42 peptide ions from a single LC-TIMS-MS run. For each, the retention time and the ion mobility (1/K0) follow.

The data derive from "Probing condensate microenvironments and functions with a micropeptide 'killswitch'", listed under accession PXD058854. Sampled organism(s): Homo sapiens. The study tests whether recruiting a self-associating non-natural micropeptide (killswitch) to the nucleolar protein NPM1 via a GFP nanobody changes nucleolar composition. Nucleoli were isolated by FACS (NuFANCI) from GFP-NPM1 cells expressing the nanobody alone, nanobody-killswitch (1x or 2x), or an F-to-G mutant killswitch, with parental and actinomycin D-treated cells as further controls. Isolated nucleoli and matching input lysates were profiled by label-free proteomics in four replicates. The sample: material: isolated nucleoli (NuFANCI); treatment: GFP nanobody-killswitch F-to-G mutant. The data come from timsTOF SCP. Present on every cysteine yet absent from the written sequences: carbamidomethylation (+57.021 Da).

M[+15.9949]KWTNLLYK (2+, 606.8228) RT 31.8 min; 1/K0 = 0.917
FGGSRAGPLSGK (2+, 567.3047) RT 16.2 min; 1/K0 = 0.888
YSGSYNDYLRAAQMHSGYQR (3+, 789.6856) RT 30.4 min; 1/K0 = 1.007
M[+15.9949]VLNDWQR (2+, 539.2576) RT 24.1 min; 1/K0 = 0.864
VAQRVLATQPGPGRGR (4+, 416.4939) RT 14.6 min; 1/K0 = 0.757
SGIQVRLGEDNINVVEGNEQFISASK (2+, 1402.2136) RT 43.5 min; 1/K0 = 1.417
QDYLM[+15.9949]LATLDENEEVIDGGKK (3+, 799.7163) RT 42.5 min; 1/K0 = 1.006
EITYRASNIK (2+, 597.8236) RT 16.9 min; 1/K0 = 0.930
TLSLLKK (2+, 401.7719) RT 21.8 min; 1/K0 = 0.748
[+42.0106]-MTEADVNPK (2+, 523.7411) RT 23.6 min; 1/K0 = 0.849
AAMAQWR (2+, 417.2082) RT 19.8 min; 1/K0 = 0.754
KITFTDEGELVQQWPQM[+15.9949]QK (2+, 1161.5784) RT 38.7 min; 1/K0 = 1.255
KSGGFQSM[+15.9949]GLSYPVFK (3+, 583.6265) RT 36.3 min; 1/K0 = 0.835
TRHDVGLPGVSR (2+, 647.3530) RT 19.0 min; 1/K0 = 0.934
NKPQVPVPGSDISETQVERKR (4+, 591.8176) RT 23.3 min; 1/K0 = 0.855
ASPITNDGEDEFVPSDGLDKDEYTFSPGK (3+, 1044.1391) RT 41.2 min; 1/K0 = 1.097
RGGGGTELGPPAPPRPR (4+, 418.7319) RT 19.1 min; 1/K0 = 0.722
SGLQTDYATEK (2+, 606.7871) RT 17.9 min; 1/K0 = 0.892
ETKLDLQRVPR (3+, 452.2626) RT 21.7 min; 1/K0 = 0.774
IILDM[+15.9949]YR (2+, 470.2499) RT 31.6 min; 1/K0 = 0.829
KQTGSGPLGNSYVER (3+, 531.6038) RT 19.8 min; 1/K0 = 0.773
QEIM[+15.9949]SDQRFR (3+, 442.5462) RT 19.9 min; 1/K0 = 0.735
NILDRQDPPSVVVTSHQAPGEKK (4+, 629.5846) RT 26.1 min; 1/K0 = 0.881
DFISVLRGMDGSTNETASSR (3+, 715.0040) RT 46.2 min; 1/K0 = 0.875
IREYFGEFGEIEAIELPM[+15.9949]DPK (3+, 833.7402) RT 50.3 min; 1/K0 = 0.967
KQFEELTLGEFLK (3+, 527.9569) RT 46.9 min; 1/K0 = 0.802
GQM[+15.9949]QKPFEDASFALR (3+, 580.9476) RT 33.3 min; 1/K0 = 0.861
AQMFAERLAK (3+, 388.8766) RT 23.8 min; 1/K0 = 0.703
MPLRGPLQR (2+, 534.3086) RT 22.9 min; 1/K0 = 0.880
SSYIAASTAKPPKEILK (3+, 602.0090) RT 26.0 min; 1/K0 = 0.920
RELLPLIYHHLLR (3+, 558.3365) RT 40.3 min; 1/K0 = 0.873
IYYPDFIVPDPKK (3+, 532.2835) RT 42.1 min; 1/K0 = 0.819
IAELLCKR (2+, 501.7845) RT 19.7 min; 1/K0 = 0.836
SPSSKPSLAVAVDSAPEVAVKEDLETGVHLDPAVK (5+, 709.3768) RT 45.6 min; 1/K0 = 0.987
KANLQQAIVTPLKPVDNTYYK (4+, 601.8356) RT 35.8 min; 1/K0 = 0.893
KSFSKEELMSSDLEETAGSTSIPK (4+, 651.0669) RT 33.5 min; 1/K0 = 0.898
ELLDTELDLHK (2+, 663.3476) RT 34.8 min; 1/K0 = 0.955
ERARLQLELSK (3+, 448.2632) RT 23.3 min; 1/K0 = 0.790
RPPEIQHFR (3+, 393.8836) RT 15.9 min; 1/K0 = 0.719
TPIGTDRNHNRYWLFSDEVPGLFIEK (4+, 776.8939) RT 50.7 min; 1/K0 = 0.878
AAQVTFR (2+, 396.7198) RT 17.7 min; 1/K0 = 0.697
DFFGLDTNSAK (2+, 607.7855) RT 40.2 min; 1/K0 = 0.928